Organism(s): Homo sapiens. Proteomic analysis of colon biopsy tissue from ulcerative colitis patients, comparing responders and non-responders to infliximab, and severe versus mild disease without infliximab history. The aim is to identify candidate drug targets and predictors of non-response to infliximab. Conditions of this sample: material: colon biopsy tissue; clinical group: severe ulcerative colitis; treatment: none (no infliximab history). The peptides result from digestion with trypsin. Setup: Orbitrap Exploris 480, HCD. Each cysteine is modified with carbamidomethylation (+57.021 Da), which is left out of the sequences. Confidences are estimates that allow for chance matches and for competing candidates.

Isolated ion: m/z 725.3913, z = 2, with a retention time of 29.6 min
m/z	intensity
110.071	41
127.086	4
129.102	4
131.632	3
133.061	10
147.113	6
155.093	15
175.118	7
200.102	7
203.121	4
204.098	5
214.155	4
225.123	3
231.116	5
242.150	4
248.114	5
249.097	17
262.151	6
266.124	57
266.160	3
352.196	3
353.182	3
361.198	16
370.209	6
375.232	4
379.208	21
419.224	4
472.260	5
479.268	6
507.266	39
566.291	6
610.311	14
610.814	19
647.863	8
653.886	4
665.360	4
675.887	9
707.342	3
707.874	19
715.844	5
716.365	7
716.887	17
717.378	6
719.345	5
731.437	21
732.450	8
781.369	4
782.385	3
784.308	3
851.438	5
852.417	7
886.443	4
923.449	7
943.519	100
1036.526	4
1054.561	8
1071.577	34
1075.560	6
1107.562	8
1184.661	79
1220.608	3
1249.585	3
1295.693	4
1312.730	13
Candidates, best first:
  HQLQPDGSLVISR (prob. 0.99)
Mods: none
Chemical formula: C62H104N20O20
Monoisotopic mass: 1448.7736 Da
Error: -3.8 ppm
Backbone bonds with an ion: 8 of 12
From protein: Papilin (PAPLN, O95428)
Position in protein: 1089-1101
Species: Homo sapiens
Precursor neutral mass: 1448.768 Da
Stretches of unproven order: P5-D6, G7-V10
Fragment annotation:
  110.071 imm. H
  175.118 y1
  214.155 internal QL-CO
  242.150 internal QL
  248.114 b2-H2O
  249.097 b2-NH3
  262.151 y2
  266.124 b2
  361.198 b3-H2O
  370.209 internal QLQ
  375.232 y3
  379.208 b3
  472.260 y9++
  479.268 a4
  507.266 b4
  647.863 y12-H2O++
  719.345 b6
  731.437 y7
  943.519 y9
  1071.577 y10
  1075.560 b10
  1184.661 y11
  1295.693 y12-NH3
  1312.730 y12